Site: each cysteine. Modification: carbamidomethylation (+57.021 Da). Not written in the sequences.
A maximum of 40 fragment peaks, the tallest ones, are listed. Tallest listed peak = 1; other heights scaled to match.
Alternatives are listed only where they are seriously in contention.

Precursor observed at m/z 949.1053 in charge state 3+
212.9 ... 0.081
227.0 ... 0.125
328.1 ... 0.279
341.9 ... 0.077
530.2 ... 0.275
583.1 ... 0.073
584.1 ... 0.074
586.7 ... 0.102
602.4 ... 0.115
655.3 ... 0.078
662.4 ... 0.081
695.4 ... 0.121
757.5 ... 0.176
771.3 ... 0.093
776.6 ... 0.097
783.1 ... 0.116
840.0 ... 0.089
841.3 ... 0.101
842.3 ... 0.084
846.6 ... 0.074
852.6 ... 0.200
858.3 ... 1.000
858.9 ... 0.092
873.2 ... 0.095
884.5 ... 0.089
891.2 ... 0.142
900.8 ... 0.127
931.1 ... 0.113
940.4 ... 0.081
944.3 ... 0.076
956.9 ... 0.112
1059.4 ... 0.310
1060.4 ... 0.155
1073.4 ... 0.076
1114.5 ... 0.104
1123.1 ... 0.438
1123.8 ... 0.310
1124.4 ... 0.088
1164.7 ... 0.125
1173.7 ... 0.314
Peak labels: 1059.4 y9; 530.2 y9++; 695.4 y12++ +NTD; 931.1 y16++; 1123.1 y20++; 1173.7 y21++ +T; 858.3 y23+++ +PE; 944.3 y8-H2O; 1164.7 y21-H2O++; 583.1 b6-H2O; 655.3 b13-H2O++; 771.3 a8; 1060.4 y9 M+1
Shortlist:
* ASDPETPTSVARDENTDPATEKQEEK	60%

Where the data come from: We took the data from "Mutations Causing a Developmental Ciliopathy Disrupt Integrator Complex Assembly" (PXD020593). The study covers Drosophila melanogaster and Homo sapiens. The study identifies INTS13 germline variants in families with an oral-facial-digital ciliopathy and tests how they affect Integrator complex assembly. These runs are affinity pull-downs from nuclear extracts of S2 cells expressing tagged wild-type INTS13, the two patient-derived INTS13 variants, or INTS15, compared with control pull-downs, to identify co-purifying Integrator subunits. Recorded for this sample: strain: S2. Proteolysis was carried out with trypsin. The spectra were recorded on Orbitrap Fusion. MS2 resolution: low (0.5 m/z tolerance).